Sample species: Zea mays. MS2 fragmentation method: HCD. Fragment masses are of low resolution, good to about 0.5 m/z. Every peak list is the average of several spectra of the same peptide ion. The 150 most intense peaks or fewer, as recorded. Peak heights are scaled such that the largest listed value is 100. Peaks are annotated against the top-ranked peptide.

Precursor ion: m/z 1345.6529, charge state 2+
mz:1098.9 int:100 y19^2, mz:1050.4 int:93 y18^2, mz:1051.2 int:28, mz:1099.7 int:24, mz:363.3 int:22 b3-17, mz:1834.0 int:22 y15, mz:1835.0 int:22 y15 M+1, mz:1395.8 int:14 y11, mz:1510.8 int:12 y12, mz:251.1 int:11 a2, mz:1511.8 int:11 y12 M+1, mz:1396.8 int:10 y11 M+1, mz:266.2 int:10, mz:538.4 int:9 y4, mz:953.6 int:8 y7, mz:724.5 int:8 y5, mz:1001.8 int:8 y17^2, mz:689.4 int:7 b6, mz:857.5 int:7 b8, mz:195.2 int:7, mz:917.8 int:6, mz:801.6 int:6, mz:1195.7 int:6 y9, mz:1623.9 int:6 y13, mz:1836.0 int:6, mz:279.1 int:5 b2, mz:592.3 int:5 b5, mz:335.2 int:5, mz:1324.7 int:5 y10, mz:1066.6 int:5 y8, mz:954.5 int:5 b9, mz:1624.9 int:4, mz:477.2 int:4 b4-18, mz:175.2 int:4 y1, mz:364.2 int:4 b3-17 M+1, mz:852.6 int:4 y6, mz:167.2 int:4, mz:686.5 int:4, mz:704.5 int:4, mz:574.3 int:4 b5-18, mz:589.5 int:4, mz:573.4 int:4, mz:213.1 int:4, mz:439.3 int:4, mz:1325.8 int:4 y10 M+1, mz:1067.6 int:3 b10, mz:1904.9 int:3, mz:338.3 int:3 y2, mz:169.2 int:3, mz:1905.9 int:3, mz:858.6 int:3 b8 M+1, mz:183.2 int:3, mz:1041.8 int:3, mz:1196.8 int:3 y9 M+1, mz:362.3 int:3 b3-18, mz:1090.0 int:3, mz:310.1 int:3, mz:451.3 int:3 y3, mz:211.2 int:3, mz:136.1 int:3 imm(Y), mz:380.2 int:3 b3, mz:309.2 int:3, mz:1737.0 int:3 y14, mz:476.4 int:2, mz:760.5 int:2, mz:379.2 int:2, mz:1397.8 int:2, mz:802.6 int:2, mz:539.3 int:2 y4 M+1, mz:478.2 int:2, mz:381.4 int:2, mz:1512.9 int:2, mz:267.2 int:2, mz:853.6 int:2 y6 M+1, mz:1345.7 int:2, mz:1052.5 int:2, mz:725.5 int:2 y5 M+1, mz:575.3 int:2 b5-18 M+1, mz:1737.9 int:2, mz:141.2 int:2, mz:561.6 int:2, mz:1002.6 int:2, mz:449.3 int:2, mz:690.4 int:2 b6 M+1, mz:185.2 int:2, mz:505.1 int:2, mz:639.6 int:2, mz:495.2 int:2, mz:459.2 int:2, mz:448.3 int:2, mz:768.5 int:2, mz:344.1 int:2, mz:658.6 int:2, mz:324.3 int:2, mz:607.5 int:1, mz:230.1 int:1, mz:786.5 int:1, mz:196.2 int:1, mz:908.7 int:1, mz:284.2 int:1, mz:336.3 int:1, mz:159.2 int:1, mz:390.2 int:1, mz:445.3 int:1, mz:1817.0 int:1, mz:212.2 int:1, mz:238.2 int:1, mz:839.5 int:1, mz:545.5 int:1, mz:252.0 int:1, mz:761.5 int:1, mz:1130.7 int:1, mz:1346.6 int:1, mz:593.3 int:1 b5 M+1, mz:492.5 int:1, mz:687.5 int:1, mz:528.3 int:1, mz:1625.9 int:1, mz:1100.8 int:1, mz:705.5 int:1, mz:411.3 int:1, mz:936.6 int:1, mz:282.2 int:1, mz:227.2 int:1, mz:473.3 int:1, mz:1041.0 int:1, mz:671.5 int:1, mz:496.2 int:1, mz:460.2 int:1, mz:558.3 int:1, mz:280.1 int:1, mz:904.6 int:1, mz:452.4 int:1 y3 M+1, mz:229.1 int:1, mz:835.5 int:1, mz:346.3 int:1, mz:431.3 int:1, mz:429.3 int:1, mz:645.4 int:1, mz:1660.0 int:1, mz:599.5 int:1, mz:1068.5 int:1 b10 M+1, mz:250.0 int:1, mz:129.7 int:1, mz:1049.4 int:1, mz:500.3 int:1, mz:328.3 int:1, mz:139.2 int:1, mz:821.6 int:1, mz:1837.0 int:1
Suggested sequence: DYTDPPPAPLIDAEELTQWSLYR (confidence 99%)
Modifications: none
Monoisotopic mass: 2689.2912 Da
Matched intensity: 64%
Cleavages seen: 20 of 22
Protein: Aquaporin PIP2-4 (PIP2-4, Q9ATM6)
Protein positions: 19-41
Residues the ladder does not order: D1-Y2, P7-A8